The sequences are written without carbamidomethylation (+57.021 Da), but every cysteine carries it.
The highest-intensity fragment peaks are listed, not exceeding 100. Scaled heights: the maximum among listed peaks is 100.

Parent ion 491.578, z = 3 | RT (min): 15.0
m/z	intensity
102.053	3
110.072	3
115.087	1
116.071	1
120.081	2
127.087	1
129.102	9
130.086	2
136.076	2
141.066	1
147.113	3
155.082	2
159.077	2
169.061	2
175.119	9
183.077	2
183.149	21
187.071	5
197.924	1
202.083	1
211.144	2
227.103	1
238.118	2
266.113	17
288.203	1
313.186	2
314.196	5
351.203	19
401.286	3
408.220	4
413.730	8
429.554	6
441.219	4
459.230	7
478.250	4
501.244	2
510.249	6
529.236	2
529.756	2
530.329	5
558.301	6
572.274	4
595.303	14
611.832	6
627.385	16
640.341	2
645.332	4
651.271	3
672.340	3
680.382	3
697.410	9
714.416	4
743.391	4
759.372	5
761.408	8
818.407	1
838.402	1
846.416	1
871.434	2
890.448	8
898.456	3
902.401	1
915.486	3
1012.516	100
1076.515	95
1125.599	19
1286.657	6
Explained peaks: 175.119 is y1 +R, 761.408 is y6, 890.448 is y7 +E, 510.249 is y8²⁺ +E, 1076.515 is y9 +G, 595.303 is y10²⁺ +I, 1286.657 is y11 +P, 429.554 is y11³⁺, 672.340 is y12²⁺ +G, 187.071 is b2 +EG, 697.410 is y6-CH4SO, 743.391 is y6-H2O, 478.250 is y8-CH4SO²⁺, 501.244 is y8-H2O²⁺, 1012.516 is y9-CH4SO, 529.756 is y9-H2O²⁺, 1125.599 is y10-CH4SO, 640.341 is y12-CH4SO²⁺, 169.061 is b2-H2O, 266.113 is b3-H2O, 102.053 is a1, 159.077 is a2
Match: EGPIGEEPM(+15.99)RSVR
Confidence in the match: 0.99
Competing matches: none found
Modifications: oxidation on M9; Molecular formula: C60H101N19O22S; Calculated monoisotopic mass: 1471.7089 Da; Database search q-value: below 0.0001

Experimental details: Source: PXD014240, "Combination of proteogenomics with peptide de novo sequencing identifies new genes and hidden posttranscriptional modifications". Biological source: Sordaria macrospora. Sample conditions: strain: R19027 (wild type); genotype: wild type; genome: PRJNA391581; material: mycelium; time: 7 days; medium: BMM liquid medium; method: trypsin digestion, pH 8. Peptides were generated by digestion with trypsin.